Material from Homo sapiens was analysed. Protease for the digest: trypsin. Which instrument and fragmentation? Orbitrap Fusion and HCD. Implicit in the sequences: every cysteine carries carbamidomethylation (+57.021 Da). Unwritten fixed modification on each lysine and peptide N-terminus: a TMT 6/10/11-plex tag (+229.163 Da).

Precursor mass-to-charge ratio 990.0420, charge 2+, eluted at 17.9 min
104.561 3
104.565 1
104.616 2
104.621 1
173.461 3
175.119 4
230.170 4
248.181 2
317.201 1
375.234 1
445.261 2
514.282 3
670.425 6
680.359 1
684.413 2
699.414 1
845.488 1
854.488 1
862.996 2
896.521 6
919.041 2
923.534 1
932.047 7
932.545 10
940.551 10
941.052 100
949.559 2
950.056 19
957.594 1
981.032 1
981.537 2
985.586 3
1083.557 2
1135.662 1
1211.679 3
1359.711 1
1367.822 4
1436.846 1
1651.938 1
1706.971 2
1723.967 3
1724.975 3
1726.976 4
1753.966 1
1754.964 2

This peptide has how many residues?
14 amino acid residues.

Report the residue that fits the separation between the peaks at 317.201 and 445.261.
The gap is 128.060, which matches glutamine (Q), residue mass 128.059.

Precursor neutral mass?
1978.069 Da, calculated as (m/z − 1.00728) × 2.

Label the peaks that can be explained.
175.119 = y1 +R | 375.234 = y3 +TV | 670.425 = y6 +PVV | 896.521 = y8 +PE | 1367.822 = y11 +GGK | 684.413 = y11++ | 317.201 = b1 +S | 445.261 = b2 +Q | 1083.557 = b6 | 1436.846 = y12-H3PO4 | 514.282 = b3-H3PO4 | 985.586 = b6-H3PO4 | 1211.679 = b8-H3PO4 | 1706.971 = b13-H3PO4 | 941.052 = precursor-H3PO4++ | 981.032 = precursor-H2O++ | 230.170 = whole tag | 981.537 = precursor-H2O++ iso1

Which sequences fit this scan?
SQS[Phospho]GGKPEPVVTVR
Match probability: 0.99

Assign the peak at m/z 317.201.
m/z 317.201, ion b1, the first residue (S), charge 1+.

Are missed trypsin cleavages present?
No.

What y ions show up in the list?
y1, y3, y6, y8 and y11.